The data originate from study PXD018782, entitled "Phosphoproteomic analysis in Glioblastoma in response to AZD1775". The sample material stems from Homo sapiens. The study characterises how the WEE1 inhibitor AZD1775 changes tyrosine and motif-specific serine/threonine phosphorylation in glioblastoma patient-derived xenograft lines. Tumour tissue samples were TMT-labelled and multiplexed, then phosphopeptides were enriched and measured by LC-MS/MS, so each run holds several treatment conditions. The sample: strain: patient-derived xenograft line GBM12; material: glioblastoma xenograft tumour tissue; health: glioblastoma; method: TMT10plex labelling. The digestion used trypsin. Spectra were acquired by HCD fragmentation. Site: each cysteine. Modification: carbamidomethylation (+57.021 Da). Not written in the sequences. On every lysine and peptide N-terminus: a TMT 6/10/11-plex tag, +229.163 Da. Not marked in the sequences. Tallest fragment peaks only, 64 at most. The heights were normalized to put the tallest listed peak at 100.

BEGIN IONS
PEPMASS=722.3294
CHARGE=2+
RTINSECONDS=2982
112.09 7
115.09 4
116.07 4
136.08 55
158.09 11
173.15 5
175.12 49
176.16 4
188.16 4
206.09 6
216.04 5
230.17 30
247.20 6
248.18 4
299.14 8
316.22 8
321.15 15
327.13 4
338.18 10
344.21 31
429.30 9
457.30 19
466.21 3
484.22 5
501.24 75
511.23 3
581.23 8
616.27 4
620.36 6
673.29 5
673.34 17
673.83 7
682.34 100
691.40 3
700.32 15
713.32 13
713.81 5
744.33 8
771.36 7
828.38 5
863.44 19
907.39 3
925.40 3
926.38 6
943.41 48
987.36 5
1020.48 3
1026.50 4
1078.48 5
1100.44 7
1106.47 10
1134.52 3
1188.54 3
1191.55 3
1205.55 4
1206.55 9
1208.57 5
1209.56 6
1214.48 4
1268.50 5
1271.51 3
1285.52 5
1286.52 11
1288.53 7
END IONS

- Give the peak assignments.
  112.09 imm(R-NH3), 136.08 imm(Y), 158.09 y1-NH3, 175.12 y1, 216.04 imm(Y(ph)), 230.17 intact tag, 299.14 YY-CO internal, 316.22 a1, 321.15 y2-NH3, 327.13 YY internal, 338.18 y2, 344.21 b1, 429.30 a2, 457.30 b2, 484.22 y3-NH3, 501.24 y3, 616.27 y4, 673.29 y5, 673.34 prec-H3PO4++, 700.32 b3, 713.32 prec-H2O++, 713.81 prec-NH3++, 744.33 y6, 771.36 b4, 828.38 b5, 925.40 b6-H2O, 926.38 b6-NH3, 943.41 b6, 987.36 y7, 1078.48 a7, 1100.44 y8, 1106.47 b7

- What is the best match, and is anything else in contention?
  NLY(+79.97)AGDYYR (0.99)

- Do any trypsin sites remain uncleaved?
  Zero.

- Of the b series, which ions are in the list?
  b1, b2, b3, b4, b5, b6 and b7.

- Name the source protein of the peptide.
  Epithelial discoidin domain-containing receptor 1 (DDR1, Q08345), residues 790 to 798.

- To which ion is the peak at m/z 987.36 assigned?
  The annotation at m/z 987.36 is y7, which stands for the last 7 residues (YAGDYYR), charge 1+.